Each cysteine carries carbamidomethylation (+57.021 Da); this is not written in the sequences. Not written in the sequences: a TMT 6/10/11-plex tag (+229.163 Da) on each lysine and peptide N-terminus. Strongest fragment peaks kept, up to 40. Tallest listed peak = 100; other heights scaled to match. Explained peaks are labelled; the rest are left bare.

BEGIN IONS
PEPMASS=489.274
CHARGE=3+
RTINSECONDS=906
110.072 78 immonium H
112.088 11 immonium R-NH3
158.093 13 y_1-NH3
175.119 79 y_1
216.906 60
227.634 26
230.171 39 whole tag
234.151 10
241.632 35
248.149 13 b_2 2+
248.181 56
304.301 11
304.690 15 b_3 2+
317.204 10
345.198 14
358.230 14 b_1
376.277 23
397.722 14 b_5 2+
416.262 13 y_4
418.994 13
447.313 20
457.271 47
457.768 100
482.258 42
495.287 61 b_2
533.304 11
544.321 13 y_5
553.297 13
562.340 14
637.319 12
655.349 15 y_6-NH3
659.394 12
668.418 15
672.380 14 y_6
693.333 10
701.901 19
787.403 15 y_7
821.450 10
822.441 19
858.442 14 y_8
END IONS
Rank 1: QHLAN[+0.9840]QQALGR - secure, 99%
Formula: C59[13C]4H105N20[15N]O19; Calculated mass: 1464.8000 Da; Share of listed intensity explained: 41%; Cleavages seen: 8 of 10; Protein match: Laminin subunit beta-2 (Lamb2, P15800); Location: 1385-1395; Observed mass: 1464.800 Da; Order taken from the database: A8-G10

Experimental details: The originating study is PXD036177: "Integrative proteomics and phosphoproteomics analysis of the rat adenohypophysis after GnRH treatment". The biological source of the sample is Rattus norvegicus. Recorded for this sample: material: adenohypophysis; multiplexed conditions: negative control and GnRH (gonadorelin) treated. Proteins were digested with trypsin. Data were collected with HCD fragmentation on Q Exactive HF.